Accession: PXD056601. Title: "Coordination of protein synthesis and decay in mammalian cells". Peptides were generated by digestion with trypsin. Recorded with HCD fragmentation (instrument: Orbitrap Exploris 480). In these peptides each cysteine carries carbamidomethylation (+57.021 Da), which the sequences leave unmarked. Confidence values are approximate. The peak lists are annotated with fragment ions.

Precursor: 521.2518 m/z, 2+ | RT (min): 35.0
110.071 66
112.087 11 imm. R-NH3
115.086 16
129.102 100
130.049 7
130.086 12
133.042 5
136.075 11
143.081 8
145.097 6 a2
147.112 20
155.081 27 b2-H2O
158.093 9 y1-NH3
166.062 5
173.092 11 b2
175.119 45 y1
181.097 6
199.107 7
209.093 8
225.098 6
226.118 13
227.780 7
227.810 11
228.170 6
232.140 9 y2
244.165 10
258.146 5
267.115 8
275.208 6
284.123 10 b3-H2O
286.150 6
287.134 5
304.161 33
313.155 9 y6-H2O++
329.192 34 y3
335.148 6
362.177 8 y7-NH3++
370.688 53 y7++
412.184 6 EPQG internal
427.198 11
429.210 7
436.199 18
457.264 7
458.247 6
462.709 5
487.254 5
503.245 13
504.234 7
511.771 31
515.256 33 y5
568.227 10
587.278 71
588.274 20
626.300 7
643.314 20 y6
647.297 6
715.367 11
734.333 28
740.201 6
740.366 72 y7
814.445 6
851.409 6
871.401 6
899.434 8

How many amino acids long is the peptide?
Its length is 10 residues.

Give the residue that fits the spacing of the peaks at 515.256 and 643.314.
The observed gap, 128.058, agrees with the residue mass of glutamine (Q), 128.059.

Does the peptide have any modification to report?
Modifications to report: none.

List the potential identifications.
ATEPQGEPGR
ID confidence: almost certain, 99%

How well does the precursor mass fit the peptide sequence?
Theory gives m/z 521.2516; the error is then +0.3 ppm.